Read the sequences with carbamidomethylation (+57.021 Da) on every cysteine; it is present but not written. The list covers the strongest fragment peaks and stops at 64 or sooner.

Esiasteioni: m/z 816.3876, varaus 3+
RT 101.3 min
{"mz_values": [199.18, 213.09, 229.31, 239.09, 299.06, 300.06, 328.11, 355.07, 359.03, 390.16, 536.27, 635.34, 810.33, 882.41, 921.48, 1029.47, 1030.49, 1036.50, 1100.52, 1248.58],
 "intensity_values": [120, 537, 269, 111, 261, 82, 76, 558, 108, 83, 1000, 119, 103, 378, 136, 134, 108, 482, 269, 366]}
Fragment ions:
536.27 → y4
635.34 → y5
882.41 → y7
1029.47 → y8
1100.52 → y9
921.48 → b8
1036.50 → b9
1248.58 → b11
199.18 → a2
213.09 → DP internal
328.11 → DPD internal
Possible identities:
1. LIQDHTNVDPDVAFSCVPYEK 0.90
Mods: only the fixed ones | Calculated mass: 2446.1475 Da | Precursor mass error: -2.7 ppm | Explained intensity: 68% | Bonds covered: 8 of 20 | Protein: Peptidase M1 leukotriene A4 hydrolase/aminopeptidase C-terminal domain-containing protein (ltah-1.2, O44183) | Protein's organism: Caenorhabditis elegans

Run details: Sample organism: Caenorhabditis elegans. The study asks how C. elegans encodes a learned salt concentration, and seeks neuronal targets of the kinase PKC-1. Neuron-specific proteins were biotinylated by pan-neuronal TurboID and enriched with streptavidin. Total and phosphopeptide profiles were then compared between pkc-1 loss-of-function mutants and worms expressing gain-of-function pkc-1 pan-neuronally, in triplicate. The peptides come from proteins digested with trypsin. MS instrument: Q Exactive HF | fragmentation: HCD.